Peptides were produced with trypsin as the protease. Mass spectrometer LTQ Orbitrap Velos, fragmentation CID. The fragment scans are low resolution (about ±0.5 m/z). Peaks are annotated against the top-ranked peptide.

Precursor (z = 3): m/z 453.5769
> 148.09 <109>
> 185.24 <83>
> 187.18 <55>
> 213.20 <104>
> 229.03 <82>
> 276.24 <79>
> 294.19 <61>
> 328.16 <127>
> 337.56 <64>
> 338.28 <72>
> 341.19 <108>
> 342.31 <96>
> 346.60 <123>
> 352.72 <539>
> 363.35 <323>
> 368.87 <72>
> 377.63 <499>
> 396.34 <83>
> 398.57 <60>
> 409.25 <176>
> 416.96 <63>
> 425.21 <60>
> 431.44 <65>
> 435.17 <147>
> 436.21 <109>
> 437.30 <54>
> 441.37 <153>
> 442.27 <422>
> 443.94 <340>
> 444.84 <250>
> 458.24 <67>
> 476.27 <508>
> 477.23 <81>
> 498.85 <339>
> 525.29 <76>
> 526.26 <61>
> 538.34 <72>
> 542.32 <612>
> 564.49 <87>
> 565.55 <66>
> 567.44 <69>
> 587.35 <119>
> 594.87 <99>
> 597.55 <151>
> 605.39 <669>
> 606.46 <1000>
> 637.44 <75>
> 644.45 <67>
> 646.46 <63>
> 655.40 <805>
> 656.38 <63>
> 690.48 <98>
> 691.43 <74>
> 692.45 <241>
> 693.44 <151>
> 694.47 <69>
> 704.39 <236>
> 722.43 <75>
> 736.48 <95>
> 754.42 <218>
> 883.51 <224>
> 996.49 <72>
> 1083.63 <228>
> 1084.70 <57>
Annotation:
m/z 148.09: y1
m/z 276.24: y2
m/z 363.35: y3
m/z 476.27: y4
m/z 605.39: y5
m/z 704.39: y6
m/z 352.72: y6++
m/z 409.25: y7++
m/z 655.40: b6
m/z 328.16: b6++
m/z 754.42: b7
m/z 377.63: b7++
m/z 883.51: b8
m/z 442.27: b8++
m/z 996.49: b9
m/z 498.85: b9++
m/z 1083.63: b10
m/z 606.46: b11++
m/z 458.24: y4-H2O
m/z 587.35: y5-H2O
m/z 425.21: b4-H2O
m/z 525.29: b5-NH3
m/z 637.44: b6-H2O
m/z 736.48: b7-H2O
m/z 368.87: b7-H2O++
m/z 597.55: b11-H2O++
m/z 542.32: b5 or b10++
m/z 477.23: y4 M+1
m/z 656.38: b6 M+1
m/z 1084.70: b10 M+1
Candidate: QQEGVIVELSKE (95%); else QQEGVIVEISKE (5%)
I/L variants: identical fragment masses.
Mods: none
Calculated mass: 1357.7089 Da
Precursor error: -0.0 ppm
Matched intensity: 70%
Bonds covered: 7 of 11
Neutral mass: 1357.709 Da
Peptide ends: one end was not made by the enzyme
Order not shown by the fragments: Q1-V5